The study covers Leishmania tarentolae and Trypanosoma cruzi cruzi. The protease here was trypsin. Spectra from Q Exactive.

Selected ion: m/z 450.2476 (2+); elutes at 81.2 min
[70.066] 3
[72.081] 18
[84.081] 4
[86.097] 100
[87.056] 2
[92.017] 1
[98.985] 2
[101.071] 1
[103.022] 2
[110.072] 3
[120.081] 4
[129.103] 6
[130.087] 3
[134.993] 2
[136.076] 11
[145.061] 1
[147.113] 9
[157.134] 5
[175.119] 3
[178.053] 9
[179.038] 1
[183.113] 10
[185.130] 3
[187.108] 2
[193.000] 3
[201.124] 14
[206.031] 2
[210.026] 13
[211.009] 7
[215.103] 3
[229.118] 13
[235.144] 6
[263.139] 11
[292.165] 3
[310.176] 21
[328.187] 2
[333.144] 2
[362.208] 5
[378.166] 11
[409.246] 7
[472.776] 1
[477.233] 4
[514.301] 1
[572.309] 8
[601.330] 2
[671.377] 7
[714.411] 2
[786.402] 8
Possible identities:
1. LDVYVYK [0.99]
Modifications: none | Calculated monoisotopic mass: 898.4800 Da | Error: +0.7 ppm | Intensity explained: 77% | Bond coverage: 6 of 6 | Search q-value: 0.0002 | Protein's organism: Leishmania tarentolae | Stretches of unproven order: none
Marked peaks: 147.113 = y1 | 310.176 = y2 | 409.246 = y3 | 572.309 = y4 | 671.377 = y5 | 786.402 = y6 | 229.118 = b2 | 328.187 = b3 | 129.103 = y1-H2O | 130.087 = y1-NH3 | 292.165 = y2-H2O | 201.124 = a2 | 187.108 = internal DV-CO | 215.103 = internal DV | 235.144 = internal VY-CO | 263.139 = internal VY | 362.208 = internal VYV | 378.166 = internal DVY | 477.233 = internal DVYV | 72.081 = imm. V | 84.081 = imm. K-NH3 | 86.097 = imm. L/I | 136.076 = imm. Y